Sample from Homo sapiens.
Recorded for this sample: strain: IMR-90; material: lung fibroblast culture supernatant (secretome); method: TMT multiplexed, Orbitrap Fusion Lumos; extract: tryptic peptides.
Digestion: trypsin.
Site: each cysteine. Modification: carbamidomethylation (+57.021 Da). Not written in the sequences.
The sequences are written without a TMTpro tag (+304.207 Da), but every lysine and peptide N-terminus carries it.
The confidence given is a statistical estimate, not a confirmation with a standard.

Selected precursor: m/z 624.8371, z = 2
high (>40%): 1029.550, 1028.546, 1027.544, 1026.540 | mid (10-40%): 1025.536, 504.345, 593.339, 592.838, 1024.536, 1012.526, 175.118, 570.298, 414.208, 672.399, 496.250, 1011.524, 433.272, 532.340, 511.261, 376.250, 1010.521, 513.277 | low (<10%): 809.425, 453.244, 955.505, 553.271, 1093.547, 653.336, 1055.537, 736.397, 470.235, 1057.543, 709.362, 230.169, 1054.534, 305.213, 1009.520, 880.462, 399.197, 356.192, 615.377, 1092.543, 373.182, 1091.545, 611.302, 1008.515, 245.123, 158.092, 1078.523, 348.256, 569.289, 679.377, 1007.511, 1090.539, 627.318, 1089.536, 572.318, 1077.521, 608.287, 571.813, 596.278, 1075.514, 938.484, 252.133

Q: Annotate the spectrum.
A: 175.118 [y1 +R]; 513.277 [y5]; 570.298 [y6 +G]; 376.250 [b1 +A]; 433.272 [b2 +G]; 532.340 [b3 +V]; 679.377 [b4 +M[Oxidation]]; 736.397 [b5 +G]; 158.092 [y1-NH3]; 245.123 [y2-NH3]; 399.197 [y4-NH3]; 496.250 [y5-NH3]; 553.271 [y6-NH3]; 653.336 [y7-CH4SO]; 809.425 [y9-CH4SO]; 615.377 [b4-CH4SO]; 672.399 [b5-CH4SO]; 348.256 [a1]; 504.345 [a3]; 592.838 [parent-CH4SO^2+]; 305.213 [cleaved tag]; 593.339 [parent-CH4SO^2+ M+1]

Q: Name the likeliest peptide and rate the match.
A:
1) AGVM[Oxidation]GPPGSR, confident

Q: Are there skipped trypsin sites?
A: Missed sites: 0.

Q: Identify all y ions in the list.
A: y1, y5 and y6.

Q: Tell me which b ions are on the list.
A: b1, b2, b3, b4 and b5.